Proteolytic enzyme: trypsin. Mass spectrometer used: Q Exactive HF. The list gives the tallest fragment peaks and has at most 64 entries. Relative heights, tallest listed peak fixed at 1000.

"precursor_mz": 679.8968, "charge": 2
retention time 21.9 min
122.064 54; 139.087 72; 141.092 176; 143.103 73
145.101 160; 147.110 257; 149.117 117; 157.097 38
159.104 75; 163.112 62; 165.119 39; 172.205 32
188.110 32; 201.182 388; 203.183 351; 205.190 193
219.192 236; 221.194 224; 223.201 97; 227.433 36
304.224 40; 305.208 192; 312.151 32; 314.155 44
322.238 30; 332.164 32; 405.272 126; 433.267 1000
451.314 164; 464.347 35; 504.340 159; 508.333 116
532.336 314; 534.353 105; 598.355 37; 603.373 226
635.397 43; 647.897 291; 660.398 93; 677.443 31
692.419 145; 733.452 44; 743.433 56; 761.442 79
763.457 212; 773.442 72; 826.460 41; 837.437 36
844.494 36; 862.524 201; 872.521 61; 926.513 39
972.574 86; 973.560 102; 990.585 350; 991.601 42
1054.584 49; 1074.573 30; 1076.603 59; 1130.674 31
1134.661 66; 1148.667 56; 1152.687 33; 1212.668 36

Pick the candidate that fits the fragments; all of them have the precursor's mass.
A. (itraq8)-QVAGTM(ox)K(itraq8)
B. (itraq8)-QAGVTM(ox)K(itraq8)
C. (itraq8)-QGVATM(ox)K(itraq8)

Chosen: A ((itraq8)-QVAGTM(ox)K(itraq8)). The number of matched b and y ions is 8 for A, 6 for B and 6 for C.

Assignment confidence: 99%
Peak labels:
- a1, 405.272
- b1, 433.267
- y1, 451.314
- a2, 504.340
- b2, 532.336
- y2-64, 534.353
- y2, 598.355
- b3, 603.373
- y3-64, 635.397
- p-64(2+), 647.897
- b4, 660.398
- y4-64, 692.419
- b5-18, 743.433
- b5, 761.442
- y5-64, 763.457
- y6-64, 862.524
- y6, 926.513